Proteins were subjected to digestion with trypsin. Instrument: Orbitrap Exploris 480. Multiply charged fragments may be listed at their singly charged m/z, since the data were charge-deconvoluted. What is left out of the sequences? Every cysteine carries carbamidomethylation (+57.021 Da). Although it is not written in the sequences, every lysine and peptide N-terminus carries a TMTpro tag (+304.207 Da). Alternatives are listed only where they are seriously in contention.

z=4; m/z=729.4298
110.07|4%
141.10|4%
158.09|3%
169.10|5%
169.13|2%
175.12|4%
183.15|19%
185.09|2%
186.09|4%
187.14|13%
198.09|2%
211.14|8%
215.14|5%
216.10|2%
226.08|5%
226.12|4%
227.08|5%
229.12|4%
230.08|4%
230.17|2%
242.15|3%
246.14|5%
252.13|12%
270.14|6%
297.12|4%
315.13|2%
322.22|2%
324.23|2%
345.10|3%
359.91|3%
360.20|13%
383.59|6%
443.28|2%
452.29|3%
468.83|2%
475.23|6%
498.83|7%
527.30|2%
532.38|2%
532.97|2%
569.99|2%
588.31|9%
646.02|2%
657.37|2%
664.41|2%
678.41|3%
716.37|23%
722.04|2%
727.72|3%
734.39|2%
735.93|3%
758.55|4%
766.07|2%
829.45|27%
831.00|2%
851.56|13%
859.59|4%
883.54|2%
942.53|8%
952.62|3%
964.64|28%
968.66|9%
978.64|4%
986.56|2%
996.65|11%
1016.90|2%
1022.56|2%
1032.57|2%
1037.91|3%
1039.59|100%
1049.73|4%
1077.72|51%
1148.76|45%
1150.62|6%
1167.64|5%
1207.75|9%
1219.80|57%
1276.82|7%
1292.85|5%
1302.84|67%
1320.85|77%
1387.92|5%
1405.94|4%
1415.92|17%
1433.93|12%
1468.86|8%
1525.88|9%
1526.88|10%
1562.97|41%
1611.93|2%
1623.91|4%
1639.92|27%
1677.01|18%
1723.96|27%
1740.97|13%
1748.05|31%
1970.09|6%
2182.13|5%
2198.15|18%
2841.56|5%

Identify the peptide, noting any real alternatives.
* NKIIAATIENAQPILQIDNAR, probability 99%

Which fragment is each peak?
158.09 y1-NH3; 175.12 y1; 183.15 int PI-CO; 186.09 int NA; 187.14 int TI-CO; 211.14 int PI; 215.14 int TI; 226.12 int QP; 229.12 int ID; 230.08 int DN; 242.15 int LQ; 297.12 int ENA-H2O; 315.13 int ENA; 324.23 int PIL; 360.20 y3; 452.29 int QPIL; 475.23 y4; 588.31 y5; 716.37 y6; 829.45 y7; 851.56 b2; 942.53 y8; 964.64 b3; 1022.56 y9-NH3; 1032.57 y19(2+); 1039.59 y9; 1049.73 a4; 1077.72 b4; 1148.76 b5; 1150.62 y10-NH3; 1167.64 y10; 1219.80 b6; 1292.85 a7; 1302.84 b7-H2O; 1320.85 b7; 1405.94 a8; 1415.92 b8-H2O; 1433.93 b8; 1562.97 b9; 1677.01 b10; 1748.05 b11

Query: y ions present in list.
y1, y3, y4, y5, y6, y7, y8, y9, y10 and y19.